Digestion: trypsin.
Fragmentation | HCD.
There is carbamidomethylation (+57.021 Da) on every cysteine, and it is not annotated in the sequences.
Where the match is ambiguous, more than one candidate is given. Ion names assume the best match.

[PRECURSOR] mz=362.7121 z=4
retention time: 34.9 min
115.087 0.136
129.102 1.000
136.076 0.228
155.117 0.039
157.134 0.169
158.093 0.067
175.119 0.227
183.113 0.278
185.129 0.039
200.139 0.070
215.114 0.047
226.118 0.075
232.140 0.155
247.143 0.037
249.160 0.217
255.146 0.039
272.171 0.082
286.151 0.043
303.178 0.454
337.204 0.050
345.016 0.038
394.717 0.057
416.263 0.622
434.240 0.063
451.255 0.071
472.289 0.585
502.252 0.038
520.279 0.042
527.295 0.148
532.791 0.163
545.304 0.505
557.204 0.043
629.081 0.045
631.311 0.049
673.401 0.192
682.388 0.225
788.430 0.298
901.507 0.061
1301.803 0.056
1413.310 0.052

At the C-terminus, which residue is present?
The residue is arginine (R).

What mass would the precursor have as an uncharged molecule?
The calculation (m/z − 1.00728) × 4 returns 1446.819 Da.

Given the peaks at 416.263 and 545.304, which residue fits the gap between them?
A residue mass of 129.043, that of glutamate (E), matches the observed gap of 129.041.

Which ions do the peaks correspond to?
175.119 = y1 +R, 232.140 = y2 +G, 303.178 = y3 +A, 416.263 = y4 +L, 545.304 = y5 +E, 673.401 = y6 +K, 337.204 = y6^2, 788.430 = y7 +D, 394.717 = y7^2, 901.507 = y8 +L, 451.255 = y8^2, 532.791 = y9^2 +Y, 185.129 = b2 +LA, 158.093 = y1-NH3, 215.114 = y2-NH3, 286.151 = y3-NH3, 527.295 = y5-H2O, 157.134 = a2, 200.139 = internal AK, 434.240 = internal AAKY, 520.279 = internal KYLD, 136.076 = imm. Y

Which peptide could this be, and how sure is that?
LAAKYLDKELAGR, very high

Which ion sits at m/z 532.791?
You are looking at y9^2 at m/z 532.791, which corresponds to the last 9 residues (YLDKELAGR), charge 2+.